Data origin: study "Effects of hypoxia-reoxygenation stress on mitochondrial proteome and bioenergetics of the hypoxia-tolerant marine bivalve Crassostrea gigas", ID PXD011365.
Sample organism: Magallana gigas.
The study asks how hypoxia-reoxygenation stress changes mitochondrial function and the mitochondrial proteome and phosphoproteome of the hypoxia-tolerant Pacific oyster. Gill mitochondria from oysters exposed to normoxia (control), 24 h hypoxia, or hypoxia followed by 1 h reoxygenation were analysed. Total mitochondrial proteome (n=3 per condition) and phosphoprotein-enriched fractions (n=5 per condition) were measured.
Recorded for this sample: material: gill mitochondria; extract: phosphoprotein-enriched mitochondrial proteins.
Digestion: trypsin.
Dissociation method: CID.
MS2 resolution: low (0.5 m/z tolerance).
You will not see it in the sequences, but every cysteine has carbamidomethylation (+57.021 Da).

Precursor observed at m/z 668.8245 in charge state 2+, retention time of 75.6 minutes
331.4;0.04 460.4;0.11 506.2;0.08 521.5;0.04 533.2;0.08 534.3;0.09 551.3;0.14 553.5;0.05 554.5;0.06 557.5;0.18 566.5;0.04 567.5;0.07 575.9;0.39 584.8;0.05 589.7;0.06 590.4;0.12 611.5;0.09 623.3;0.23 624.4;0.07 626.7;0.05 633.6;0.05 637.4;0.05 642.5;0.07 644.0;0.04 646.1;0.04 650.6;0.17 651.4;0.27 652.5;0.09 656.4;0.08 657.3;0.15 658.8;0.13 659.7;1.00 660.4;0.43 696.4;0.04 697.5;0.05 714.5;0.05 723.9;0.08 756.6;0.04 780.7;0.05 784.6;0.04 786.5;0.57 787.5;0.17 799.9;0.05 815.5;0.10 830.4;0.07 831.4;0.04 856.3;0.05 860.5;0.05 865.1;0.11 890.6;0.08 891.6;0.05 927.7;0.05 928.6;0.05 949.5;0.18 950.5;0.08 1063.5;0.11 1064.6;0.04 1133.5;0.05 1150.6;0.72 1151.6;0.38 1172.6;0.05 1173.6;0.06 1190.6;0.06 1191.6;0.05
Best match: SVSNYYYEALK
ID confidence: 0.99
Not ruled out: none in contention
Bond coverage: 8 of 10; Species: Magallana gigas; Neutral mass: 1335.634 Da; Order not shown by the fragments: S1-V2, A9-L10
Peak labels: 331.4 y3; 460.4 y4; 623.3 y5; 786.5 y6; 949.5 y7; 1063.5 y8; 1150.6 y9; 575.9 y9^2+; 551.3 b5; 714.5 b6; 1190.6 b10; 1133.5 y9-17; 533.2 b5-18; 534.3 b5-17; 696.4 b6-18; 860.5 b7-17; 1172.6 b10-18; 1173.6 b10-17; 659.7 precursor-18^2+; 624.4 y5 isotope; 787.5 y6 isotope; 950.5 y7 isotope; 1064.6 y8 isotope; 1151.6 y9 isotope; 1191.6 b10 isotope